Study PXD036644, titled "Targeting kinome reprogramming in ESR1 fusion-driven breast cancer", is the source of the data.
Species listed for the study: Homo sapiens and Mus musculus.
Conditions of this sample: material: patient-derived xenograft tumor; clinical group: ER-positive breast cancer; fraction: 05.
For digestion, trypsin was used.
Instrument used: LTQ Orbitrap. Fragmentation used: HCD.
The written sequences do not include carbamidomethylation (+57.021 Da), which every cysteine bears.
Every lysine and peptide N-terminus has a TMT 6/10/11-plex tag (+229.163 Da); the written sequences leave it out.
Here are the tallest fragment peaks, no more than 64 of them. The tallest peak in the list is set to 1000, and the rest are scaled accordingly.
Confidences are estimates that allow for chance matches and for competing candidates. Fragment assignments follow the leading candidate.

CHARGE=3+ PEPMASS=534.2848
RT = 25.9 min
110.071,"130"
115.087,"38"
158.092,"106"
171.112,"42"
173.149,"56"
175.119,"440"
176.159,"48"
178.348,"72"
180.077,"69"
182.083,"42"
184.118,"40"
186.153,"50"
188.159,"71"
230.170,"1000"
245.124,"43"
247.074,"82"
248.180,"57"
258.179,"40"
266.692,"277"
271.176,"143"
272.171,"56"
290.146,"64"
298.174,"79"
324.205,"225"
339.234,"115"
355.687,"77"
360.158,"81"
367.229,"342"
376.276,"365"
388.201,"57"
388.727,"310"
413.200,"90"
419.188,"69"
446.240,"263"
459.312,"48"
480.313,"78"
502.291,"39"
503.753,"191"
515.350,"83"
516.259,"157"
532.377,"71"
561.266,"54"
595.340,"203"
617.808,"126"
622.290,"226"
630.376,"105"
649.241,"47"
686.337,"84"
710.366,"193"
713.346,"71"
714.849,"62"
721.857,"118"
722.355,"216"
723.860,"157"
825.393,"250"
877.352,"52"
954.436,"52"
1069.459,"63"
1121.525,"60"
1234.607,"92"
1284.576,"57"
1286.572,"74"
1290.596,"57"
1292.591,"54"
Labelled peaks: {"376.276": "y_1", "532.377": "y_2", "266.692": "y_2++", "324.205": "y_3++", "388.727": "y_4++", "446.240": "y_5++", "503.753": "y_6++", "1121.525": "y_7", "561.266": "y_7++", "1234.607": "y_8", "617.808": "y_8++", "367.229": "b_1", "184.118": "b_1++", "480.313": "b_2", "595.340": "b_3", "298.174": "b_3++", "710.366": "b_4", "355.687": "b_4++", "825.393": "b_5", "413.200": "b_5++", "954.436": "b_6", "1069.459": "b_7", "515.350": "y_2-NH3", "258.179": "y_2-NH3++", "630.376": "y_3-NH3", "339.234": "a_1", "110.071": "H immonium", "230.170": "cleaved tag"}
Possible sequences:
1. HLDDDEDRK: 90%
Modifications: only the fixed ones
Formula: C61[13C]8H111N17[15N]2O24
Calculated monoisotopic mass: 1599.8258 Da
Bond coverage: 8 of 8
Neutral mass: 1599.833 Da
Stretches of unproven order: none